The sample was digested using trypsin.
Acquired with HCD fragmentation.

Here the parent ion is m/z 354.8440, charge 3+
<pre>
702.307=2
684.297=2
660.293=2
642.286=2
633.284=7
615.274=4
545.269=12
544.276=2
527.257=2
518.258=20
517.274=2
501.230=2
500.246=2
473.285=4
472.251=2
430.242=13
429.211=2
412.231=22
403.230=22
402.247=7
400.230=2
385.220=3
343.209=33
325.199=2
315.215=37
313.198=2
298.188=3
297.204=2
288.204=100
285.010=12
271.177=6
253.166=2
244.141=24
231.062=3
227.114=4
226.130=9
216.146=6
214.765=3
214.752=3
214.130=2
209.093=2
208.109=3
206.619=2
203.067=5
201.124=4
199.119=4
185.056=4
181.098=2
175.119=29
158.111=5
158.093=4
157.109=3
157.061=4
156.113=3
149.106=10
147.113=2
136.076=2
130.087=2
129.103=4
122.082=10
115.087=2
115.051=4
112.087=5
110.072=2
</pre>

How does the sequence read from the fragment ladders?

Precursor: m/z 354.8440; charge: 3+; neutral mass: 1061.510 Da.

y-ion series, C-terminus onward, starting at 19.018 (water plus a proton):
y1 175.119: +156.101 = R
y2 288.204: +113.085 = L/I
y3 403.230: +115.026 = D
y4 518.258: +115.028 = perhaps D
y5 633.284: +115.026 = D
Going from the last y ion to the whole peptide (MH+): 429.23 = a gap, left open

b ladder as read from the N-terminus, with a proton (1.007) as the base:
b2 244.141: +243.134 = a gap that may be D + K, or R + S (this step gives no order)
b3 343.209: +99.068 = V
b4 430.242: +87.033 = S
b5 545.269: +115.027 = D
b6 660.293: +115.024 = perhaps D
The whole peptide (MH+ - H2O) lies 384.21 above the last b ion, matching a gap, left open

These singly charged ions give only part of the sequence: <gap 243.134>VSD<gap 115.024>DLR. I and L are not distinguished.

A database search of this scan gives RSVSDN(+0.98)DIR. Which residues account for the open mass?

243.134 = RS (calculated 243.133)
115.024 = N(+0.98) (calculated 115.027)
The whole peptide comes to 1061.510 Da, against 1061.510 measured.

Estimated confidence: secure
Fragment ions: 112.087 is imm. R-17, 157.109 is y1-18, 158.093 is y1-17, 175.119 is y1, 185.056 is int SD-18, 203.067 is int SD, 206.619 is b4-18^2, 216.146 is a2, 226.130 is b2-18, 227.114 is b2-17, 231.062 is int DN(+0.98), 244.141 is b2, 271.177 is y2-17, 288.204 is y2, 315.215 is a3, 325.199 is b3-18, 343.209 is b3, 385.220 is y3-18, 402.247 is a4, 403.230 is y3, 412.231 is b4-18, 430.242 is b4, 500.246 is y4-18, 501.230 is y4-17, 517.274 is a5, 518.258 is y4, 527.257 is b5-18, 545.269 is b5, 615.274 is y5-18, 633.284 is y5, 642.286 is b6-18, 660.293 is b6, 702.307 is y6-18